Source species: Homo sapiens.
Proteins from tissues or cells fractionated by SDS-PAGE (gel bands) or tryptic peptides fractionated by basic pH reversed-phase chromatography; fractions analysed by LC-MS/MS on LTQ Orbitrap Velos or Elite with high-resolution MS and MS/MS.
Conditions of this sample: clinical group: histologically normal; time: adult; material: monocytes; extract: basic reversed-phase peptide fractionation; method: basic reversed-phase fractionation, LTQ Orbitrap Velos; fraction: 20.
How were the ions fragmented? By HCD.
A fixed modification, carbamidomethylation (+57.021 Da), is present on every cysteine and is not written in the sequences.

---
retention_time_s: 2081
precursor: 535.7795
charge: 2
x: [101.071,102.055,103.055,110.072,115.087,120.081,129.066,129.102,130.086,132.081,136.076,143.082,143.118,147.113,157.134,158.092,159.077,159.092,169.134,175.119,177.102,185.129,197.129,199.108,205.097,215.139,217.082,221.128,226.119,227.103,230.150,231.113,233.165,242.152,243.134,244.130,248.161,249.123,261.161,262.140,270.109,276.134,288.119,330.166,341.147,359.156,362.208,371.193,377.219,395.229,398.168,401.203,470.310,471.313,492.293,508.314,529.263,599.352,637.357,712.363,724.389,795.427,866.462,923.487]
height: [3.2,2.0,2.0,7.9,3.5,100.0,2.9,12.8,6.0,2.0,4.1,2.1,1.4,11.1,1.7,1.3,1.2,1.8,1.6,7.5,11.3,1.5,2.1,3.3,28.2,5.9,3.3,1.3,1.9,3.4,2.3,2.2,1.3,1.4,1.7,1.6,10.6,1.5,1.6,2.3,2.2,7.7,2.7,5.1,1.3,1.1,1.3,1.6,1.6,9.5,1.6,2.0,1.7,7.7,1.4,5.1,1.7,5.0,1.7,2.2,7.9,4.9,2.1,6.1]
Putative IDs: {"FGAASELFTK": "firm, 99%"}
Modifications: none; Calculated monoisotopic mass: 1069.5444 Da; Cleavages seen: 9 of 9; From protein: Hydroxymethylglutaryl-CoA lyase, mitochondrial (HMGCL, P35914); Neutral mass: 1069.544 Da; Order not shown by the fragments: none
Annotated peaks:
* 147.113 = y1
* 248.161 = y2
* 395.229 = y3
* 508.314 = y4
* 637.357 = y5
* 724.389 = y6
* 795.427 = y7
* 866.462 = y8
* 923.487 = y9
* 205.097 = b2
* 276.134 = b3
* 129.102 = y1-18
* 130.086 = y1-17
* 230.150 = y2-18
* 377.219 = y3-18
* 177.102 = a2
* 101.071 = internal GA-28
* 115.087 = internal AA-28
* 129.066 = internal GA
* 143.082 = internal AA
* 159.077 = internal AS
* 215.139 = internal EL-28
* 217.082 = internal SE
* 221.128 = internal FT-28
* 231.113 = internal FT-18
* 233.165 = internal LF-28
* 243.134 = internal EL
* 249.123 = internal FT
* 261.161 = internal LF
* 270.109 = internal ASE-18
* 288.119 = internal ASE
* 330.166 = internal SEL
* 359.156 = internal AASE
* 362.208 = internal LFT
* 401.203 = internal ASEL
* 102.055 = imm E
* 120.081 = imm F